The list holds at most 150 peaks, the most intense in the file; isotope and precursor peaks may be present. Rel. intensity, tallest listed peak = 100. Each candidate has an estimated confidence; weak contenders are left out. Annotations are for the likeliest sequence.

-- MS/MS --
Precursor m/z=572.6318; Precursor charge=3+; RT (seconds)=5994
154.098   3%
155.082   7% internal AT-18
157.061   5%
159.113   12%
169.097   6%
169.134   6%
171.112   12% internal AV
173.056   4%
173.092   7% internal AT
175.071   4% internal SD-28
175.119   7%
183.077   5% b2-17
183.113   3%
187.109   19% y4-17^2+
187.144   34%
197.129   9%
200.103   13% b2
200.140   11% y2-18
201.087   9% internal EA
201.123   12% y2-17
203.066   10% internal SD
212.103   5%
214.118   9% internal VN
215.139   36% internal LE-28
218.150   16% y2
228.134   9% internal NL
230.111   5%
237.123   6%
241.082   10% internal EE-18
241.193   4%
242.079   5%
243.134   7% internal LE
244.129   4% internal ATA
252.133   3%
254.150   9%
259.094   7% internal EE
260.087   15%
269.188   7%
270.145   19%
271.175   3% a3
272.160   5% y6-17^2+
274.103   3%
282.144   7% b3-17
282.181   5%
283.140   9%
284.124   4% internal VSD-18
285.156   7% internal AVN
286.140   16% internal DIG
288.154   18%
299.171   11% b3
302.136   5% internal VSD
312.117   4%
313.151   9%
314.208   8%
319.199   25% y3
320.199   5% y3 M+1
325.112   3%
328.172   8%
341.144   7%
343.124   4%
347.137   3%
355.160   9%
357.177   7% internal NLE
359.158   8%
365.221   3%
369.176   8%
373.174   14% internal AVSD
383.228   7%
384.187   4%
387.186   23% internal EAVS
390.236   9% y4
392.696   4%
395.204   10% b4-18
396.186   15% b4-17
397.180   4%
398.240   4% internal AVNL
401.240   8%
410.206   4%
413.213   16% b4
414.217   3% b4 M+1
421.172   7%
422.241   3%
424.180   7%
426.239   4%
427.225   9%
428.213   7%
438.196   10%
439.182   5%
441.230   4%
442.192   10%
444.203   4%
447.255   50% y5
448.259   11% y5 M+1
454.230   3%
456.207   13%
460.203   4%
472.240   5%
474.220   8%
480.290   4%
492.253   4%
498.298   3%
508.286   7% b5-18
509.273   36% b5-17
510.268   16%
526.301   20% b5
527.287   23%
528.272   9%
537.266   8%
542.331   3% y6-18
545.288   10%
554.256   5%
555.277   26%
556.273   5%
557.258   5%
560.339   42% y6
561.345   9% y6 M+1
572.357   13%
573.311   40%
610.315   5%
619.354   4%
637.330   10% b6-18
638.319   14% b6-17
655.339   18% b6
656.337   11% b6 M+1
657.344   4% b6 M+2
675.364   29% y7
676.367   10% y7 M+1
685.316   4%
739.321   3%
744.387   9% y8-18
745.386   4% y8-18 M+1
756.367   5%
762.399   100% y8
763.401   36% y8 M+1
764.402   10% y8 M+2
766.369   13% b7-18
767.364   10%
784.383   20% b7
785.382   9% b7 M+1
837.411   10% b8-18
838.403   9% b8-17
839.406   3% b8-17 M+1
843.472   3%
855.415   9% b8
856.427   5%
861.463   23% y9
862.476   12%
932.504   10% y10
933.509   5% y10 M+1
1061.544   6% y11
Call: QAVNLEEAVSDIGATAK (prob. 99%)
Mods: none
Chemical formula: C72H122N20O28
Share of listed intensity explained: 60%
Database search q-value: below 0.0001
Source protein: Carboxymethylenebutenolidase (Dienelactone) hydrolase (DLH) (Rmet_3645, Q1LH59)
Residues: 92-108
Taxon: Cupriavidus metallidurans

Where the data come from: Taxonomy: Cupriavidus metallidurans CH34. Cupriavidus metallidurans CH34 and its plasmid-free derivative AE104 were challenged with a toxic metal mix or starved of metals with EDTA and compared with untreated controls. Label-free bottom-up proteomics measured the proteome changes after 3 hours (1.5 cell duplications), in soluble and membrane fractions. Sample conditions: medium: Tris-buffered mineral salt medium with sodium gluconate. The digestion used trypsin. Measured on Orbitrap Exploris 480 (HCD).